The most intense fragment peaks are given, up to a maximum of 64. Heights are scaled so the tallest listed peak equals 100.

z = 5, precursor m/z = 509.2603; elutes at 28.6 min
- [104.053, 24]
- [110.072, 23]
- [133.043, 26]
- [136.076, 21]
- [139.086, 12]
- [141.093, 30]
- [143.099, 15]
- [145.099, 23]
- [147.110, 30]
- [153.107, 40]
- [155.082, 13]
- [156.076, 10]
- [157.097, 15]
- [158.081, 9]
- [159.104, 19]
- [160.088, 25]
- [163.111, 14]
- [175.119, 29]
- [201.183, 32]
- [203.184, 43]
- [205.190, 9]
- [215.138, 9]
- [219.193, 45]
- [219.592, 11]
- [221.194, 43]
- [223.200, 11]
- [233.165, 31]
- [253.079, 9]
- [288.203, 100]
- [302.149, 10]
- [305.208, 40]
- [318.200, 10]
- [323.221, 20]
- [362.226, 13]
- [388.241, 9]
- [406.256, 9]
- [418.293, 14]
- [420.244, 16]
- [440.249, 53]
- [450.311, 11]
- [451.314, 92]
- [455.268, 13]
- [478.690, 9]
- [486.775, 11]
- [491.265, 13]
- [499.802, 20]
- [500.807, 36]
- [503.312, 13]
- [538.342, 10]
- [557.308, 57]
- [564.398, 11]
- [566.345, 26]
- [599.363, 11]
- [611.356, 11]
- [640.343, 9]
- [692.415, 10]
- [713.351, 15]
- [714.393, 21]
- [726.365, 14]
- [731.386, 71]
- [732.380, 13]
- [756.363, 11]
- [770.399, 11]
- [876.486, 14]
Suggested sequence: (itraq8)-TC(cam)K(itraq8)DPSSPGFMC(cam)DK(itraq8) [highly likely]
Mods: an iTRAQ 8-plex tag on the N-terminus, carbamidomethylation on C2, an iTRAQ 8-plex tag on K3, carbamidomethylation on C12 and an iTRAQ 8-plex tag on K14; Chemical formula: C87[13C]21H176N27[15N]3O33S3; Calculated monoisotopic mass: 2541.2794 Da; Precursor error: -5.6 ppm; Backbone bonds with an ion: 6 of 13; Measured neutral mass: 2541.265 Da
Assigned peaks: 451.314 -> y1, 566.345 -> y2, 726.365 -> y3, 406.256 -> b1, 499.802 -> b3 2+, 557.308 -> b4 2+, 640.343 -> b6-H2O 2+, 732.380 -> b8-H2O 2+, 104.053 -> imm M, 133.043 -> imm C(cam), 305.208 -> intact tag

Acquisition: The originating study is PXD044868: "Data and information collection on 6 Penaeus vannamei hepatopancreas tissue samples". Sample origin: Penaeus vannamei. The sample: material: hepatopancreas; treatment: white spot syndrome virus infection; time: 12 h post infection. Enzyme: trypsin. Note that the instrument was Q Exactive HF.